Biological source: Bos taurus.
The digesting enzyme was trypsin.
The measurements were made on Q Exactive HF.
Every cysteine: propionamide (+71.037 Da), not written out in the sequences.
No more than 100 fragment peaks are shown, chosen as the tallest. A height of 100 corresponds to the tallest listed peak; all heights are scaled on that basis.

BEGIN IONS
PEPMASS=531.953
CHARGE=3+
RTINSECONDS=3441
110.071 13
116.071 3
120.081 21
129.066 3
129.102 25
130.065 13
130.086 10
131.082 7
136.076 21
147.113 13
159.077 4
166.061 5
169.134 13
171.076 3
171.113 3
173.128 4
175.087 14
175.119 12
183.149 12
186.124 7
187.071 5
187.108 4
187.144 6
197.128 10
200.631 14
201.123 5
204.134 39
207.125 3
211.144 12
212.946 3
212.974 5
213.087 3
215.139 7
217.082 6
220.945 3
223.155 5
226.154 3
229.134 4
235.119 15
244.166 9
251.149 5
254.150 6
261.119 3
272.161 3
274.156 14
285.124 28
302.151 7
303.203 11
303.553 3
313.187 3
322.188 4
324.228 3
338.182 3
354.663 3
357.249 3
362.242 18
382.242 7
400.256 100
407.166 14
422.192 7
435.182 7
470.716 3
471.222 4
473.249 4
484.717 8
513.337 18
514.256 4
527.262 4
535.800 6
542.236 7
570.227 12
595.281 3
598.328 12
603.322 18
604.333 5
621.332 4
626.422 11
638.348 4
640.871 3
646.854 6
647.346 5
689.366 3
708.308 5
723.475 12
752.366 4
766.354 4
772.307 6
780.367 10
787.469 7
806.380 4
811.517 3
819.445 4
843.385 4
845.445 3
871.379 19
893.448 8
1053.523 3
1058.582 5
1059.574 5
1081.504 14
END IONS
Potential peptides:
- VW(+15.99)PHGDYPLIPVGK 70%
Measured neutral mass: 1592.837 Da
Ions assigned:
| m/z | ion |
|---|---|
| 110.071 | imm H |
| 129.102 | y1-18 |
| 130.086 | y1-17 |
| 136.076 | imm Y |
| 147.113 | y1 |
| 169.134 | PV-28 internal |
| 183.149 | PL-28 internal |
| 186.124 | y2-18 |
| 187.108 | y2-17 |
| 197.128 | PV internal |
| 200.631 | y4^2+ |
| 204.134 | y2 |
| 207.125 | PH-28 internal |
| 211.144 | PL internal |
| 235.119 | PH internal |
| 254.150 | PVG internal |
| 274.156 | a2 |
| 302.151 | b2 |
| 303.203 | y3 |
| 324.228 | PLI internal |
| 354.663 | b6^2+ |
| 362.242 | y7^2+ |
| 382.242 | y4-18 |
| 400.256 | y4 |
| 407.166 | PHGD internal |
| 484.717 | b8^2+ |
| 513.337 | y5 |
| 570.227 | PHGDY internal |
| 598.328 | y11^2+ |
| 626.422 | y6 |
| 638.348 | y12-17^2+ |
| 646.854 | y12^2+ |
| 708.308 | b6 |
| 723.475 | y7 |
| 871.379 | b7 |
| 1053.523 | a9 |
| 1058.582 | y10 |
| 1081.504 | b9 |